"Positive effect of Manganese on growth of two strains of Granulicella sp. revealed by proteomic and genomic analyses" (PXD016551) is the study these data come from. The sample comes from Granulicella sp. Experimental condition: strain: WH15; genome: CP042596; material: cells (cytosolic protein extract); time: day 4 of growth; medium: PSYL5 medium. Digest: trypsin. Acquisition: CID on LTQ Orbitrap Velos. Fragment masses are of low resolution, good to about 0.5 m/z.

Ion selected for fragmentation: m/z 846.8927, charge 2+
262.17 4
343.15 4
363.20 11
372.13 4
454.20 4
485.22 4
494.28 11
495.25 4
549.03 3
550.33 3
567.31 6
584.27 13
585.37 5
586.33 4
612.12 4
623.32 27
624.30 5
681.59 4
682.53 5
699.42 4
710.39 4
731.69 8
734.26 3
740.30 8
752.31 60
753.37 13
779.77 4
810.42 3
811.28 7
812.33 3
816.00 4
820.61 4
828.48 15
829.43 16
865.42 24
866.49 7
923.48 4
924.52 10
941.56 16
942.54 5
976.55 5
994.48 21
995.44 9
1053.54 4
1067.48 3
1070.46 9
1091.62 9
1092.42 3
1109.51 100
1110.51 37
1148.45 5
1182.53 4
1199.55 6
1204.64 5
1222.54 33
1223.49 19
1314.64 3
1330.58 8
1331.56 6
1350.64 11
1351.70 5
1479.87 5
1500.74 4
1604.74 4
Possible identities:
1. VNEQIDEIEEMTSR | 0.99
PTMs: none
Calculated monoisotopic mass: 1691.7672 Da
Precursor mass error: +2.1 ppm
Bond coverage: 11 of 13
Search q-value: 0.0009
Measured neutral mass: 1691.771 Da
Identified fragments: 262.17 -> y2, 343.15 -> b3, 363.20 -> y3, 454.20 -> b4-NH3, 494.28 -> y4, 495.25 -> y4 iso1, 567.31 -> b5-NH3, 584.27 -> b5, 585.37 -> b5 iso1, 623.32 -> y5, 624.30 -> y5 iso1, 699.42 -> b6, 734.26 -> y6-H2O, 740.30 -> y12^2, 752.31 -> y6, 753.37 -> y6 iso1, 810.42 -> b7-H2O, 811.28 -> b7-NH3, 812.33 -> b7-NH3 iso1, 828.48 -> b7, 865.42 -> y7, 866.49 -> y7 iso1, 923.48 -> b8-H2O, 924.52 -> b8-NH3, 941.56 -> b8, 942.54 -> b8 iso1, 976.55 -> y8-H2O, 994.48 -> y8, 995.44 -> y8 iso1, 1053.54 -> b9-NH3, 1070.46 -> b9, 1109.51 -> y9, 1110.51 -> y9 iso1, 1182.53 -> b10-NH3, 1199.55 -> b10, 1204.64 -> y10-H2O, 1222.54 -> y10, 1223.49 -> y10 iso1, 1330.58 -> b11, 1331.56 -> b11 iso1, 1350.64 -> y11, 1351.70 -> y11 iso1, 1500.74 -> b13-H2O